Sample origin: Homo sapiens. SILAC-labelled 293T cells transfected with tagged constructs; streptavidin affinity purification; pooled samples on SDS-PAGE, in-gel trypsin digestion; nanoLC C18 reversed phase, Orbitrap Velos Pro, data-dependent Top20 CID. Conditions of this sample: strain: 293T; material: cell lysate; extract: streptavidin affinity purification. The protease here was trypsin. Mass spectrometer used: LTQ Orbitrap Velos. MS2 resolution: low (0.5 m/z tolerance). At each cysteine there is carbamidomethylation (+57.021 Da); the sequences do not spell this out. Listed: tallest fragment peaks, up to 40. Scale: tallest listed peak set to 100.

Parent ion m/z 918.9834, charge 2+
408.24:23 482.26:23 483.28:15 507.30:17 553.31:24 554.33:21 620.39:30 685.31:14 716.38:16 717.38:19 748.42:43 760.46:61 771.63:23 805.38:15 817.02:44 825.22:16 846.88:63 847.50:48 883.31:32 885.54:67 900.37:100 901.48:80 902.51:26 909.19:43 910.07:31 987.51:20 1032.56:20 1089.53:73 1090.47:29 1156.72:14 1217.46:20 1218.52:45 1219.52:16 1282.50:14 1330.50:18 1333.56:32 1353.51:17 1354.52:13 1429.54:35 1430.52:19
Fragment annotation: 408.24 y3 | 507.30 y4 | 620.39 y5 | 748.42 y6 | 885.54 y7 | 1032.56 y8 | 1089.53 y9 | 1218.52 y10 | 1333.56 y11 | 760.46 y12 2+ | 817.02 y13 2+ | 805.38 b7 | 1217.46 b10 | 1330.50 b11 | 1429.54 b12 | 1090.47 y9 iso1 | 1219.52 y10 iso1 | 1430.52 b12 iso1
Peptide call: GFLWDEGFHQLVVQR[Label:13C(6)]
Estimated confidence: fairly confident, 90%
Chemical formula: C80[13C]6H123N23O22
Bond coverage: 11 of 14
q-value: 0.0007
Taxon: Homo sapiens
Residues the ladder does not order: G1-F2, V13-R15